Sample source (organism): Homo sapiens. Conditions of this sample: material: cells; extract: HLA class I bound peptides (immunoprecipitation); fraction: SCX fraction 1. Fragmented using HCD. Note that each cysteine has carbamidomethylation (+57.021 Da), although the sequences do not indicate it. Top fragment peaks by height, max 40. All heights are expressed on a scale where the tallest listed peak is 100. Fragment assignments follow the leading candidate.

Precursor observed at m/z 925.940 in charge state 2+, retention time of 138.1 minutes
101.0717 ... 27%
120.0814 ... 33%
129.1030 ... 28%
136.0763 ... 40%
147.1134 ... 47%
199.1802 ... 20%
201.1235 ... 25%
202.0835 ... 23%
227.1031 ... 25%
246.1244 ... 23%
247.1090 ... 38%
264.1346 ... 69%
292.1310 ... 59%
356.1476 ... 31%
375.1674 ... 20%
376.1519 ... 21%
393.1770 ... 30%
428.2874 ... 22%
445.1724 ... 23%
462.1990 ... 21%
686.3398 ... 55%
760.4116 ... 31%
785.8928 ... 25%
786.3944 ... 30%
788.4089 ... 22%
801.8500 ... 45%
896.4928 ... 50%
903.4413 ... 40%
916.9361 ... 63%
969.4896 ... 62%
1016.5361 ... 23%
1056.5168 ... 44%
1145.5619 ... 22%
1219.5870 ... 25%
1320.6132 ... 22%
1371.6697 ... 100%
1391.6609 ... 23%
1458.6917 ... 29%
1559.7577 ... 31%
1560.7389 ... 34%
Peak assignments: y1 = 147.1134 | y7 = 788.4089 | y8 = 903.4413 | y9 = 1016.5361 | y10 = 1145.5619 | y12 = 1371.6697 | y12^2+ = 686.3398 | y13 = 1458.6917 | y14 = 1559.7577 | b2 = 292.1310 | b3 = 393.1770 | y1-H2O = 129.1030 | b3-H2O = 375.1674 | b3-NH3 = 376.1519 | b4-H2O = 462.1990 | a1 = 101.0717 | a2 = 264.1346 | precursor-H2O^2+ = 916.9361 | int PE = 227.1031 | int PEE = 356.1476 | imm(Y) = 136.0763
Possible peptides:
1) QYTSPEEIDAQ(+0.98)LQAEK | 50%
2) QYTSPEEIDAQLQ(+0.98)AEK | 50%
The site of the modification is ambiguous.
Species: Homo sapiens